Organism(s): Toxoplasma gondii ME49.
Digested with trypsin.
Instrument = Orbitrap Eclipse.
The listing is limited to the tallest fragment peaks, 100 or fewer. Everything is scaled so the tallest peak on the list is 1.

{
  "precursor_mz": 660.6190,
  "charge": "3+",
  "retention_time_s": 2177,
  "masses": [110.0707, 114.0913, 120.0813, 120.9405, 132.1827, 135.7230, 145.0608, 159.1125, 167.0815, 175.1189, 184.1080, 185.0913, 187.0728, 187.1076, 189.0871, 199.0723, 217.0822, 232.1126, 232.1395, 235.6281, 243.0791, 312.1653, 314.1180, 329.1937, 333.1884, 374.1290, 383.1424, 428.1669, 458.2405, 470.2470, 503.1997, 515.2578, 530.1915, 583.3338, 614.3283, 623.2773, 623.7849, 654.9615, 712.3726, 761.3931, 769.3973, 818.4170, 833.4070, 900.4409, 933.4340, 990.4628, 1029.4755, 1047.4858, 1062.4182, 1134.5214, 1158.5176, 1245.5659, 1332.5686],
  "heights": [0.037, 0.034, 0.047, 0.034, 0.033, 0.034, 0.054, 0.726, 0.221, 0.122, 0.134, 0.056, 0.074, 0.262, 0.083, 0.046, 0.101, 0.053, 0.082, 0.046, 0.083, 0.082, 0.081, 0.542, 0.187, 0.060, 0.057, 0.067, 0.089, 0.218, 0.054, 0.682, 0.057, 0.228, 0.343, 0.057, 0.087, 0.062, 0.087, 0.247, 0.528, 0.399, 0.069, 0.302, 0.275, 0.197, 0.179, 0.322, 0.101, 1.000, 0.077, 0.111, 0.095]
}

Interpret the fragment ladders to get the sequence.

The precursor has m/z 660.6190 and charge 3+, which gives a neutral mass of 1978.835 Da.

y ladder (C-terminus first), start = water + proton (19.018):
y1 175.1189: +156.1011 = R
y2 232.1395: +57.0206 = G
y3 333.1884: +101.0489 = T
y4 470.2470: +137.0586 = H
y5 583.3338: +113.0868 = L/I
y6 712.3726: +129.0388 = E
y7 769.3973: +57.0247 = G
y8 900.4409: +131.0436 = M
y9 1029.4755: +129.0346 = E
y10 1158.5176: +129.0421 = E
y11 1245.5659: +87.0483 = S
Whole peptide (MH+) minus the last y ion: 734.28 = a gap (residues unknown)

That gives [gap 734.28]SEEMGELHTGR; these steps do not settle the rest. L = Leu or Ile.

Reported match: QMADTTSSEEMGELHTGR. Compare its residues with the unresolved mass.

QMADTTS weighs 734.291, for the gap of 734.28.
Calculated mass 1978.836 Da; observed 1978.835 Da.

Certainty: high
Peak labels:
769.3973  y7
900.4409  y8
583.3338  y5
470.2470  y4
333.1884  y3
1029.4755  y9
175.1189  y1
1245.5659  y11
1062.4182  b10-H2O
1332.5686  y12
712.3726  y6
623.7849  y11++ M+1
243.0791  b2-NH3
232.1395  y2
314.1180  b3-NH3
1158.5176  y10
428.1669  b4-H2O
530.1915  b5-NH3
623.2773  y11++
232.1126  a2
235.6281  y4++
110.0707  Imm-H